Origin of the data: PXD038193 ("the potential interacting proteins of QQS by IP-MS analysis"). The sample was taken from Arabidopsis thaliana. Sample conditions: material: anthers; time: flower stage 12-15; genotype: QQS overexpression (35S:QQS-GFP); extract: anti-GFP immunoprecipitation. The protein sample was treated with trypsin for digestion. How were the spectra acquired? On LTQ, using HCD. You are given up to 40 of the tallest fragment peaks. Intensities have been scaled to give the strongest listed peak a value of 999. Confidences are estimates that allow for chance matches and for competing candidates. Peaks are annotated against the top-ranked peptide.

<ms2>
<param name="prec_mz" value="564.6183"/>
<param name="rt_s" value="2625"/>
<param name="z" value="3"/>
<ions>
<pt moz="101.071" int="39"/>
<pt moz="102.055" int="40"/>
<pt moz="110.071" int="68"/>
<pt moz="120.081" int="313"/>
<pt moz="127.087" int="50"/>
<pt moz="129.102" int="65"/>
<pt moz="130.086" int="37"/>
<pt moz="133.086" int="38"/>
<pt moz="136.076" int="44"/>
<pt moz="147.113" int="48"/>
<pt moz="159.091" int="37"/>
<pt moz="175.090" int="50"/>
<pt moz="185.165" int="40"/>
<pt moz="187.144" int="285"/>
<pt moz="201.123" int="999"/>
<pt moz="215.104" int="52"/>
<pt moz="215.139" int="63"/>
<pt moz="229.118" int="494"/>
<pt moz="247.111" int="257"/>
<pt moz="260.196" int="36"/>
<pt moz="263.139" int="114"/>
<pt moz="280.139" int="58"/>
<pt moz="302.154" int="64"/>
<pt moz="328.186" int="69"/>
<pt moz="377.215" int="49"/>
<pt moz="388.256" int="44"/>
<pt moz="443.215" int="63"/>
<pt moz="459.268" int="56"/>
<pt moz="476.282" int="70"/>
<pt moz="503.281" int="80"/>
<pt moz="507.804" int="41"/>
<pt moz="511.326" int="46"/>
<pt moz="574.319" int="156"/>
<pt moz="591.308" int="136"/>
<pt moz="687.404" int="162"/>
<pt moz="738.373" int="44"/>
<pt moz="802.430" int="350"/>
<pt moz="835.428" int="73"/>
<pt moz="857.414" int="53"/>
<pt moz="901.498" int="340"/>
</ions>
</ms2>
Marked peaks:
y3 +TTR 377.215
y4 +V 476.282
y5 +D 591.308
y6 +F 738.373
y7 +P 835.428
b2 +TI 215.139
b8 857.414
a2 187.144
int AAH 280.139
Imm-H 110.071
Imm-F 120.081
Peptide: TIAAHFTDPFDVTTR (good, 90%)
Chemical formula: C76H114N20O24
Calculated monoisotopic mass: 1690.8315 Da
Bonds covered: 6 of 14
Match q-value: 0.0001
Neutral mass: 1690.833 Da